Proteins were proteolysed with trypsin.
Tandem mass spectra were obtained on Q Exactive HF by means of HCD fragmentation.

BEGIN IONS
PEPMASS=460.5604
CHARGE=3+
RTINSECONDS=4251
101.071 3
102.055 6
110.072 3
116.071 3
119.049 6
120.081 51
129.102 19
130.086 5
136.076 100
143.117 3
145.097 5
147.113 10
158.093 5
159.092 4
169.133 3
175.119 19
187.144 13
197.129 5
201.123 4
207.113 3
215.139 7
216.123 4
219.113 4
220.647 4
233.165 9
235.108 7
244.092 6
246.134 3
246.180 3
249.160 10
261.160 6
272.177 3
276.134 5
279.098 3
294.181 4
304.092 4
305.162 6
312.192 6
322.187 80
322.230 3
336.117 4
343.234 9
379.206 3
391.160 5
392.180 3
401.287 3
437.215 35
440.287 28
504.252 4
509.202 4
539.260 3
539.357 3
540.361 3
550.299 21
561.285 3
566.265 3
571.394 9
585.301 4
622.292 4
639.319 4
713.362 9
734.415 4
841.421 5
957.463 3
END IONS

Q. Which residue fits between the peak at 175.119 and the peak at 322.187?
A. They sit 147.068 apart, and that matches phenylalanine (F) (residue mass 147.068).

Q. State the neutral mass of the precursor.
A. Neutral mass: 1378.659 Da; formula: (m/z − 1.00728) × 3.

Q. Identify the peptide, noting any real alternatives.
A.
#1 FLYDGAYLDFR | high

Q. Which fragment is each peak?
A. 175.119 (y1), 322.187 (y2), 437.215 (y3), 219.113 (y3^2), 550.299 (y4), 713.362 (y5), 841.421 (y7), 261.160 (b2), 158.093 (y1-NH3), 305.162 (y2-NH3), 233.165 (a2), 207.113 (int(AY-CO)), 235.108 (int(AY)), 244.092 (int(DGA)), 279.098 (int(YD)), 336.117 (int(YDG)), 392.180 (int(LYD)), 120.081 (Imm-F), 136.076 (Imm-Y)